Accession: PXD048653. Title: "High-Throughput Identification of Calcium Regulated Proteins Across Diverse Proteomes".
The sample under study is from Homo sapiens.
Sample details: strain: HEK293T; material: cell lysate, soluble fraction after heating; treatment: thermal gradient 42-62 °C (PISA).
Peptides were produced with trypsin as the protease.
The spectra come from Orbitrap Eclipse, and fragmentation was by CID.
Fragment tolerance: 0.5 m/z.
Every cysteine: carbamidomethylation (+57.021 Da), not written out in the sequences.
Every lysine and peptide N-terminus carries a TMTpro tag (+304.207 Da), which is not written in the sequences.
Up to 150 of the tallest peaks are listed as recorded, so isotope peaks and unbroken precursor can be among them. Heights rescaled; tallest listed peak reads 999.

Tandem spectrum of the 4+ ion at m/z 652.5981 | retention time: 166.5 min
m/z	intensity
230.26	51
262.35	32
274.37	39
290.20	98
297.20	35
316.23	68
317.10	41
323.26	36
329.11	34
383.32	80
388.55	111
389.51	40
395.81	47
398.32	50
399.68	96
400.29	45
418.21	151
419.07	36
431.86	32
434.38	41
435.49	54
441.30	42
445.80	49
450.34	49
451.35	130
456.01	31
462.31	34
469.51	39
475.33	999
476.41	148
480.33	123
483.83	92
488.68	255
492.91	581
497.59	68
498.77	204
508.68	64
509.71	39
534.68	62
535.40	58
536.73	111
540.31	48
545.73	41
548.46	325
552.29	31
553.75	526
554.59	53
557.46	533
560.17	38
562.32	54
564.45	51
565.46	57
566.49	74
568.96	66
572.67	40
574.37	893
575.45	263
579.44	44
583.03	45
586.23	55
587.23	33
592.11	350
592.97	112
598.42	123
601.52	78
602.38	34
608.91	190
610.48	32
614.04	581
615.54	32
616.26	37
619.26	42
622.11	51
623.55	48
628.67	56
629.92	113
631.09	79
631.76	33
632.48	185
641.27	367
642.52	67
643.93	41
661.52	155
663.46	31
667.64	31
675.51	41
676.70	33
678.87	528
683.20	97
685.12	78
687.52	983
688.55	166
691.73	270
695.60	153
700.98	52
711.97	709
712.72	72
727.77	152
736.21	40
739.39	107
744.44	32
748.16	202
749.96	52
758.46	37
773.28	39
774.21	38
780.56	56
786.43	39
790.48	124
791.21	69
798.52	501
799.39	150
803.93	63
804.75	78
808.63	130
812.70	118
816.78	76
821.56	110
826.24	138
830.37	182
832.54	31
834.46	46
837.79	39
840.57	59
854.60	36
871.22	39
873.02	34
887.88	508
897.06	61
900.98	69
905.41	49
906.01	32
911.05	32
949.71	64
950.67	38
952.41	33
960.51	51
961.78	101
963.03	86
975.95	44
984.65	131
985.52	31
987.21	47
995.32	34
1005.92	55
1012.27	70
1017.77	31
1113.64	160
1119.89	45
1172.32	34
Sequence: DGSYAWEIKDFLVGQDR - confident
PTMs: only the fixed ones; Chemical formula: C106[13C]14H181N25[15N]4O35; Bond coverage: 12 of 16; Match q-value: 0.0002; Taxon: Homo sapiens; Observed mass: 2606.363 Da; Order not fixed by the main ion series: D1-S3, Y4-A5, D16-R17
Matched peaks:
  475.33 y4
  687.52 y6
  574.37 y5
  614.04 b8(2+)
  557.46 b7(2+) or y5-NH3
  887.88 b10(2+)
  798.52 b5
  691.73 y9(2+)
  575.45 y5 isotope
  748.16 y10(2+)
  830.37 b9(2+)
  688.55 y6 isotope
  1113.64 b7
  418.21 y3
  799.39 b5 isotope
  476.41 y4 isotope
  984.65 b6
  812.70 y11(2+)
  290.20 y2
  564.45 b3
  834.46 y7
  419.07 y3 isotope
  985.52 b6 isotope